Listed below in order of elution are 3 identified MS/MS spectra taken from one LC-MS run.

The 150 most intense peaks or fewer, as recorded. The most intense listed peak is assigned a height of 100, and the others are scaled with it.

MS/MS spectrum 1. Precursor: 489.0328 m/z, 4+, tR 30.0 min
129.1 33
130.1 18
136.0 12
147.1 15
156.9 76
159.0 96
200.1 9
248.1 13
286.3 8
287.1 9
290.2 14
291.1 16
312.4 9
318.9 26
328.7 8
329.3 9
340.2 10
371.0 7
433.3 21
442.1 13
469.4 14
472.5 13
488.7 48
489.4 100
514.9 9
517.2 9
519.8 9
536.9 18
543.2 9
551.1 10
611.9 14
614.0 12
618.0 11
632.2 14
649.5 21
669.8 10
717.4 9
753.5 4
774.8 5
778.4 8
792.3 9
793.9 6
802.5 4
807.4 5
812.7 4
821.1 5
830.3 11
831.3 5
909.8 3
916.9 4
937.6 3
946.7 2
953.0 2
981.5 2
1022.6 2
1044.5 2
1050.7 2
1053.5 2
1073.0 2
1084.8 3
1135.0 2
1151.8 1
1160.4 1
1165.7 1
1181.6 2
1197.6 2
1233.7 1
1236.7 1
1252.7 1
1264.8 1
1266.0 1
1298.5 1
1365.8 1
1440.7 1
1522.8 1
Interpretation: IAKEVDPQGQRTIGVITK
Probability correct: 99%
Fragment annotation: 156.9 -> a2 or b3++; 129.1 -> y1-H2O; 649.5 -> y12++; 433.3 -> y12+++; 536.9 -> y10++; 147.1 -> y1; 611.9 -> b11++; 442.1 -> b4 or b12+++; 248.1 -> y2; 614.0 -> y17+++; 517.2 -> y5; 328.7 -> b6++; 821.1 -> y15++; 753.5 -> b7

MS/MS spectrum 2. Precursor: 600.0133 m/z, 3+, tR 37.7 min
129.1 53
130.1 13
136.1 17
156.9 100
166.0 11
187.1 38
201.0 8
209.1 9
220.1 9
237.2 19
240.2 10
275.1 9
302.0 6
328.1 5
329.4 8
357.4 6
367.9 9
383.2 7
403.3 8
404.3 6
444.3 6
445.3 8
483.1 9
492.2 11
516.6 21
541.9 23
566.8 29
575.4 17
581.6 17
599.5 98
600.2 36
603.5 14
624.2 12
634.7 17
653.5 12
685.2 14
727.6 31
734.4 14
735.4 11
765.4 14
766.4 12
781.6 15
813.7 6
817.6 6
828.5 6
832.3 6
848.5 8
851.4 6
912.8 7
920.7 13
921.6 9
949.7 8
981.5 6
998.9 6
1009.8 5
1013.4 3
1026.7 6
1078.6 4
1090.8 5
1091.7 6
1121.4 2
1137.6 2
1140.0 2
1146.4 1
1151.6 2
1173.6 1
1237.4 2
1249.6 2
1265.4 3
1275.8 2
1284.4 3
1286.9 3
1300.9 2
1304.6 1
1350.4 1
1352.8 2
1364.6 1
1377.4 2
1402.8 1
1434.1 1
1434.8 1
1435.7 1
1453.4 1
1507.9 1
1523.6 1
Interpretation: VHGSIDVGLSVMSIKKK
Probability correct: 99%
Fragment annotation: 129.1 -> y1-H2O; 516.6 -> y4; 237.2 -> b2; 781.6 -> y15++; 603.5 -> y5; 765.4 -> b8; 734.4 -> y6; 920.7 -> y8; 483.1 -> b10++; 367.9 -> y6++; 275.1 -> y2; 209.1 -> a2; 921.6 -> y8 13C; 403.3 -> y3; 383.2 -> b8++; 817.6 -> b16-H2O++; 1090.8 -> y10; 1286.9 -> y12-H2O

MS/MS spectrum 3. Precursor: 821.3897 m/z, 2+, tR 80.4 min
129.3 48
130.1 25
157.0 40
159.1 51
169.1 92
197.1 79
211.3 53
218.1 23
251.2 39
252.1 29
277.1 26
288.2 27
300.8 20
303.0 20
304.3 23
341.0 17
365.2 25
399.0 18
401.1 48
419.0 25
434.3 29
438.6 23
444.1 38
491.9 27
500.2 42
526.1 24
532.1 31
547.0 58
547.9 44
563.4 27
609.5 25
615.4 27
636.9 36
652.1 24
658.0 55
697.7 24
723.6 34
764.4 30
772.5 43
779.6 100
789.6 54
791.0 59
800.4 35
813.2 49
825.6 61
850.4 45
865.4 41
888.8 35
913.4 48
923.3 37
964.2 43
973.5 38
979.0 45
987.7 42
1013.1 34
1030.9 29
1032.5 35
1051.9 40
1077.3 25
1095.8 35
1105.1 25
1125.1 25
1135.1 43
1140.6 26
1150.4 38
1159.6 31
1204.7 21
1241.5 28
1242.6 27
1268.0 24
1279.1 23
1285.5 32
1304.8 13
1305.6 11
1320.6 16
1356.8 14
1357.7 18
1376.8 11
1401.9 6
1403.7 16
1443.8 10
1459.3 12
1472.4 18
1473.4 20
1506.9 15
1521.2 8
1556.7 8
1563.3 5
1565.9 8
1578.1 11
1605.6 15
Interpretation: LYSAGAGGDAGAHGGPQR
Probability correct: 90%
Fragment annotation: 779.6 -> y8; 850.4 -> y9; 157.0 -> y1-H2O; 1150.4 -> y13; 973.5 -> b12-H2O; 563.4 -> b6; 277.1 -> b2; 303.0 -> y2

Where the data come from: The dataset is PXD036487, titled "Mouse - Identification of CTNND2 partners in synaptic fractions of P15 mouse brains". Sampled organism(s): Mus musculus. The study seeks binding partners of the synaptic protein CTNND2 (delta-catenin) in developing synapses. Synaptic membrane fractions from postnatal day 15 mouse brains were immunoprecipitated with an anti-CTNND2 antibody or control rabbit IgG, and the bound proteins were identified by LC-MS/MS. Recorded for this sample: strain: Swiss; material: brain synaptic membrane fraction; time: postnatal day 15. The digest was prepared with trypsin. Note that the data were acquired on Orbitrap Fusion with HCD fragmentation. Fragment tolerance: 0.5 m/z.